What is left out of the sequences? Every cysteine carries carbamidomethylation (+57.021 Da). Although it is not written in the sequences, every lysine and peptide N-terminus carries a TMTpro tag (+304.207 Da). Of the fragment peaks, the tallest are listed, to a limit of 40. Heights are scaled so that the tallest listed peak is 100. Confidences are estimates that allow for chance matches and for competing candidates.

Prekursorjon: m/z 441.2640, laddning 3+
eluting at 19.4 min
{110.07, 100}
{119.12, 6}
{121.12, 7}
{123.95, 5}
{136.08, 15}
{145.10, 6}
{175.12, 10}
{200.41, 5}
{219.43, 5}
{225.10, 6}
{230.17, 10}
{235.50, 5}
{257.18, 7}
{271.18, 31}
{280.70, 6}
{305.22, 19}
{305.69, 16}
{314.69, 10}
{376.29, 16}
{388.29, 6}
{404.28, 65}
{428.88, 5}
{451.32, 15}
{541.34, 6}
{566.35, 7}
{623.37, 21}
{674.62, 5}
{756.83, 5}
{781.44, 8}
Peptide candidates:
1) VHSAGDK (very high, 98%)
Precursor error: +4.1 ppm | Backbone bonds with an ion: 6 of 6 | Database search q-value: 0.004 | Organism: Mus musculus
Fragment assignments:
{110.07, 100} imm(H)
{119.12, 6} n/a
{121.12, 7} n/a
{123.95, 5} n/a
{136.08, 15} n/a
{145.10, 6} n/a
{175.12, 10} n/a
{200.41, 5} n/a
{219.43, 5} n/a
{225.10, 6} int. HS
{230.17, 10} n/a
{235.50, 5} n/a
{257.18, 7} n/a
{271.18, 31} b2²⁺
{280.70, 6} n/a
{305.22, 19} cleaved tag
{305.69, 16} b3-H2O²⁺
{314.69, 10} b3²⁺
{376.29, 16} a1
{388.29, 6} n/a
{404.28, 65} b1
{428.88, 5} n/a
{451.32, 15} y1
{541.34, 6} b2
{566.35, 7} y2
{623.37, 21} y3
{674.62, 5} n/a
{756.83, 5} n/a
{781.44, 8} y5

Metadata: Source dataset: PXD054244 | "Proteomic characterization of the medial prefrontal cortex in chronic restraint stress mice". The sample was taken from Mus musculus. Medial prefrontal cortex lysed in SDS buffer with protease inhibitors, reduced with DTT, alkylated with iodoacetamide, acetone precipitated, digested, TMT labelled; LC-MS/MS on Orbitrap Fusion Lumos. Experimental condition: material: medial prefrontal cortex. The sample was digested using trypsin. Source instrument: Orbitrap Fusion Lumos.